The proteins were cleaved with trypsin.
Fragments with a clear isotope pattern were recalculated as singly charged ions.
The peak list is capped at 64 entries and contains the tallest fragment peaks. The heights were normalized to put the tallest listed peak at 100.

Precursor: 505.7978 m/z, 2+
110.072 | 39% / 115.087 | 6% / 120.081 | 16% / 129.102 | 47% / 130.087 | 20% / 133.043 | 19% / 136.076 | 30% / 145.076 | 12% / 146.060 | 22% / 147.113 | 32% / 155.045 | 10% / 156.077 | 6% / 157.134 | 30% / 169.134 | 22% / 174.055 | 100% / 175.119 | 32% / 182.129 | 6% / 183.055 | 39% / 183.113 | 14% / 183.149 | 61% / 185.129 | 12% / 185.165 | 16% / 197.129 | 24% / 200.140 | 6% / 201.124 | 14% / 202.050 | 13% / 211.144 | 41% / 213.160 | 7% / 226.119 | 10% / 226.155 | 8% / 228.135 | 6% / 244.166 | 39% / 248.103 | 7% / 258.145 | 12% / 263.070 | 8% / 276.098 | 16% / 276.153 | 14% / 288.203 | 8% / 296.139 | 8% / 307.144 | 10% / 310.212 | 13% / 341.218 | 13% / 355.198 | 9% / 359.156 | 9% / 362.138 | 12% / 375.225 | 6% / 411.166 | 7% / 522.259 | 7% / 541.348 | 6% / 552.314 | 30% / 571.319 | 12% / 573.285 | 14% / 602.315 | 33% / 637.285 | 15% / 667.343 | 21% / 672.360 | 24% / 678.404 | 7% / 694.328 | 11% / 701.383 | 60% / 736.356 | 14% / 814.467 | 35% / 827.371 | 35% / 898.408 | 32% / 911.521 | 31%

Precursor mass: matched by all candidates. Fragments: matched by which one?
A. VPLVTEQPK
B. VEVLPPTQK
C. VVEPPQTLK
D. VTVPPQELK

A - VPLVTEQPK. b and y ions with a match: 8 for A, 2 for B, 2 for C and 3 for D.

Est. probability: 0.99
Peak annotations: y(6) (701.383); y(1)-H2O (129.102); y(2) (244.166); y(7) (814.467); y(5) (602.315); y(1) (147.113); y(8) (911.521); b(2) (197.129); a(2) (169.134); y(1)-NH3 (130.087); b(3) (310.212); y(3)-NH3 (355.198); internal-TEQ (359.156); y(2)-H2O (226.155)